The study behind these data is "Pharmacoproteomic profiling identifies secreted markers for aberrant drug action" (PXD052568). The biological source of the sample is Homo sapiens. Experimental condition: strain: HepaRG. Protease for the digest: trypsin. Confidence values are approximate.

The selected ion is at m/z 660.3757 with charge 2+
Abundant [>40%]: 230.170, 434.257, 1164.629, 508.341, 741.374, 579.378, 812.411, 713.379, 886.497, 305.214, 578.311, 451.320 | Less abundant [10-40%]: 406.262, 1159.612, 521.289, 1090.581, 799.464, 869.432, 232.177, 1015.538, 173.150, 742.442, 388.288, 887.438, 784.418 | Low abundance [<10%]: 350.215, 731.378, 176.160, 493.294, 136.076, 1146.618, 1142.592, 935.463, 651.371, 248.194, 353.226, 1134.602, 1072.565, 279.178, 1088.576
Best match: [TMTpro]-ESGYAGK[TMTpro], confident, 99%
Calculated mass: 1318.7378 Da
Precursor error: -0.7 ppm
Cleavages seen: 6 of 6
From protein: GMP synthase [glutamine-hydrolyzing] (GMPS, P49915)
Location: 601-607
Organism: Homo sapiens
Measured neutral mass: 1318.737 Da
Order taken from the database: none
Peaks accounted for: {"451.320": "y1", "508.341": "y2", "579.378": "y3", "742.442": "y4", "799.464": "y5", "886.497": "y6", "434.257": "b1", "521.289": "b2", "578.311": "b3", "741.374": "b4", "812.411": "b5", "869.432": "b6", "406.262": "a1", "493.294": "a2", "713.379": "a4", "784.418": "a5", "651.371": "prec-H2O²⁺", "136.076": "immonium Y", "305.214": "whole tag"}